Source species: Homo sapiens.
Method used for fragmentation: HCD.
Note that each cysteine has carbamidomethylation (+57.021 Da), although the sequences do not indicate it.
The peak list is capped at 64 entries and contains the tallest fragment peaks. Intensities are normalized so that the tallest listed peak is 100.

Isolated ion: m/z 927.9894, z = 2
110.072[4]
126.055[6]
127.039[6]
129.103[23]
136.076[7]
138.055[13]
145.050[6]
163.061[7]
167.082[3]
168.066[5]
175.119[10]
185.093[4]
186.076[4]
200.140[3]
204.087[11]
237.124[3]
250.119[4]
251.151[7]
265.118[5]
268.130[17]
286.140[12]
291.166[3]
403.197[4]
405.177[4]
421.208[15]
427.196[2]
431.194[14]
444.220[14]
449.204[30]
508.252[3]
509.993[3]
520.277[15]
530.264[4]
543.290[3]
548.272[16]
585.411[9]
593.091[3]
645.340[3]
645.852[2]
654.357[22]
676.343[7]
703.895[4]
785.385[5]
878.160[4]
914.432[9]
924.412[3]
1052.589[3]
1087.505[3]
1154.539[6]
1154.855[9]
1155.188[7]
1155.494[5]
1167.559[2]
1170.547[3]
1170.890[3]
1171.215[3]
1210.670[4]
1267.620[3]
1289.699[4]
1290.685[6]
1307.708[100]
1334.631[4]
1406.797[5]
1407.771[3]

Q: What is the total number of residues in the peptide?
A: Residues: 17.

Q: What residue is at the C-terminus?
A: The residue is arginine (R).

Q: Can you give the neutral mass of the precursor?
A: M = (m/z − 1.00728) × 2 = 1853.964 Da.

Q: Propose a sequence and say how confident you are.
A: PSTYVPGTTNHDIALLR (99%)

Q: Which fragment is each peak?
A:
  1307.708 y12
  449.204 b4
  654.357 y12^2
  268.130 b3-H2O
  548.272 b5
  421.208 a4
  520.277 a5
  431.194 b4-H2O
  286.140 b3
  175.119 y1
  585.411 y5
  136.076 imm. Y
  1290.685 y12-NH3
  785.385 b8-H2O
  265.118 int(TY)
  1210.670 y11
  185.093 b2
  530.264 b5-H2O
  703.895 y13^2
  110.072 imm. H
  1289.699 y12-H2O
  1052.589 y9
  167.082 b2-H2O
  237.124 int(TY-CO)
  645.852 y12-NH3^2

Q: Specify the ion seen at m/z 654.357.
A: That peak, m/z 654.357, is y12^2: the last 12 residues (PGTTNHDIALLR), charge 2+.

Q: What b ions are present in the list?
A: b2, b3, b4 and b5.

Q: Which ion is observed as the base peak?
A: The signal at m/z 1307.708 is annotated y12: the last 12 residues (PGTTNHDIALLR), charge 1+.